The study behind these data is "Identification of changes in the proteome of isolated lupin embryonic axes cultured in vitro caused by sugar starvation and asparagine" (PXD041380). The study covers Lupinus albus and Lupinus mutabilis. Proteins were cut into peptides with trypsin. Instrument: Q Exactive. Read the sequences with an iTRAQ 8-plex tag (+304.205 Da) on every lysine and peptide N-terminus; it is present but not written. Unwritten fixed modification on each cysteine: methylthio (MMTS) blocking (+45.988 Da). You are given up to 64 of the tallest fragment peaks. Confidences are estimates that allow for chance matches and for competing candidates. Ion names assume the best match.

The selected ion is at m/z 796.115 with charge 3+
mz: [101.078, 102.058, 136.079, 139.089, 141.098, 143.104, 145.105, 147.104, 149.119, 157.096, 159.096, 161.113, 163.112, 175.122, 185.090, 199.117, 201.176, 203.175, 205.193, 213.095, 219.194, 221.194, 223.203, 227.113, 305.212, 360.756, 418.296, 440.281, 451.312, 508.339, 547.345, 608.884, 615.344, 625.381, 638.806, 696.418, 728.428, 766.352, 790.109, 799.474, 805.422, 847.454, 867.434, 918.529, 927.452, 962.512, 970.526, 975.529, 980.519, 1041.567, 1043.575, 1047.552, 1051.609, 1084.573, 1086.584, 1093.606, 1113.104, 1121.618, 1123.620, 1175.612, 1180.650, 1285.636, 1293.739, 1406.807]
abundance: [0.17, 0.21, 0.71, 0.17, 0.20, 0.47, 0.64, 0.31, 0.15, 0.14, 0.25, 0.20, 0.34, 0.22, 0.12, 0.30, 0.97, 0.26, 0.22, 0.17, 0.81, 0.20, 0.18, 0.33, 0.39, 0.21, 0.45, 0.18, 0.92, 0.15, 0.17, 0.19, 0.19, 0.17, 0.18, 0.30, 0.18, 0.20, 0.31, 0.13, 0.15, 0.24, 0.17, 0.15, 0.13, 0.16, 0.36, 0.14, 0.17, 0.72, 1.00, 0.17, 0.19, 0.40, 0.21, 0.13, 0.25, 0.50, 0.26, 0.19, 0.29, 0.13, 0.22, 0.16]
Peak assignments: 175.122 [y1], 305.212 [tag ion], 360.756 [y3^2+], 790.109 [precursor-18^3+], 867.434 [b6], 962.512 [b7-18], 980.519 [b7], 1041.567 [b14-17^2+], 1051.609 [y6], 1093.606 [b8], 1180.650 [y7], 1293.739 [y8], 1406.807 [y9]
ID: TSAESSLLLESEDKLR
Confidence: 0.90
Modified residues: only the fixed ones | Monoisotopic mass: 2385.3212 Da | Bonds covered: 7 of 15 | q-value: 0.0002 | Precursor neutral mass: 2385.323 Da | Order not fixed by the main ion series: T1-S6, S11-D13, K14-L15